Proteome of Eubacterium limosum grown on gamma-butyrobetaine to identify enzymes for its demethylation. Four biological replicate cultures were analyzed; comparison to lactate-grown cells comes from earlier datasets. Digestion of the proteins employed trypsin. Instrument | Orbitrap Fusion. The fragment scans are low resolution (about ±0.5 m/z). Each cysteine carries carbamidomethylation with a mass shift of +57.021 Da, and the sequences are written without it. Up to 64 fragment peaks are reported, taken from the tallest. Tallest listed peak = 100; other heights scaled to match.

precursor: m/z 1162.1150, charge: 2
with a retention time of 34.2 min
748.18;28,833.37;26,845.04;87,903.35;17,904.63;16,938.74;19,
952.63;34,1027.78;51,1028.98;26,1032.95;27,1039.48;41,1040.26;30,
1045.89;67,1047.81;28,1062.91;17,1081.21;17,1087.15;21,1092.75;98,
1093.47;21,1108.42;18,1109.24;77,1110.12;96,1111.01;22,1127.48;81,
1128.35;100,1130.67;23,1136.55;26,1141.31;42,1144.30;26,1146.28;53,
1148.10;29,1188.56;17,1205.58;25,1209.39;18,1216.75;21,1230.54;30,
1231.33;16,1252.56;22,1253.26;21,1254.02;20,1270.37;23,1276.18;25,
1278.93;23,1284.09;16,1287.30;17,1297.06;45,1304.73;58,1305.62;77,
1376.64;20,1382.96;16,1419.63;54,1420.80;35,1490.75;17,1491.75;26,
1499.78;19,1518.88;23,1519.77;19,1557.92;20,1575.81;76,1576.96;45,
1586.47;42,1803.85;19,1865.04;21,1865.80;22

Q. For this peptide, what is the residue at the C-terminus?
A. The residue is lysine (K).

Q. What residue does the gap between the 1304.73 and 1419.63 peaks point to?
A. The spacing comes out at 114.90. That corresponds to aspartate (D), residue mass 115.03.

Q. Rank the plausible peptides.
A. GYTVVDLGVDVKEDQFVQAIK (prob. 99%)

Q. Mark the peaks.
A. 748.18 [b7]; 833.37 [y7]; 845.04 [y15^2]; 904.63 [b9]; 1188.56 [y10-NH3]; 1205.58 [y10]; 1304.73 [y11]; 1419.63 [y12]; 1420.80 [y12 iso1]; 1490.75 [b14]; 1518.88 [y13]; 1519.77 [y13 iso1]; 1575.81 [y14]; 1576.96 [y14 iso1]; 1803.85 [y16]; 1865.04 [b17]

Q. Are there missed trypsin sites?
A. The enzyme failed to cut after K12, giving a count of 1.

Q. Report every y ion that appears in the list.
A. y7, y10, y11, y12, y13, y14, y15 and y16.